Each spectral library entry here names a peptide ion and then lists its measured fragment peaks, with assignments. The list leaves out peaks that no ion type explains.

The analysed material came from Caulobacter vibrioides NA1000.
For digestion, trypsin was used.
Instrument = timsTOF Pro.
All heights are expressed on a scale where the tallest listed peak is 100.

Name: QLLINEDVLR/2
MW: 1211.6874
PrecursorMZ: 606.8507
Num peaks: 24
214.153 6 a2
224.137 3 b2-H2O
242.149 5 b2
271.175 4 y2-NH3
288.203 7 y2
337.223 10 b3-H2O
338.202 8 b3-NH3
341.216 3 LIN internal
355.233 9 b3
359.116 6 NED internal
387.270 26 y3
429.737 2 y7++
450.305 7 b4-H2O
458.187 5 NEDV internal
502.295 16 y4
613.330 2 y5-H2O
631.345 19 y5
727.379 2 y6-H2O
728.356 5 y6-NH3
745.380 100 y6
808.409 4 b7-H2O
841.440 3 y7-NH3
858.466 61 y7
971.552 57 y8
Confidence in the match: firm, 99%

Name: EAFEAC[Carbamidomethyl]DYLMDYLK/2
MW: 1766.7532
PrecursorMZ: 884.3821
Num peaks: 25
201.087 7 b2
260.195 51 y2
330.143 36 b3-H2O
348.153 61 b3
419.193 12 AFEA internal
423.258 32 y3
459.188 70 b4-H2O
477.191 32 b4
520.238 17 a5
530.221 24 b5-H2O
538.286 99 y4
548.236 30 b5
669.325 92 y5
775.350 7 y12-H2O++
782.407 78 y6
805.274 14 b7-H2O
823.300 16 b7
945.480 8 y7
986.360 11 b8
1060.497 58 y8
1099.439 11 b9
1220.530 100 y9
1291.563 55 y10
1567.684 49 y12
1767.753 80 parent
Confidence in the match: firm, 99%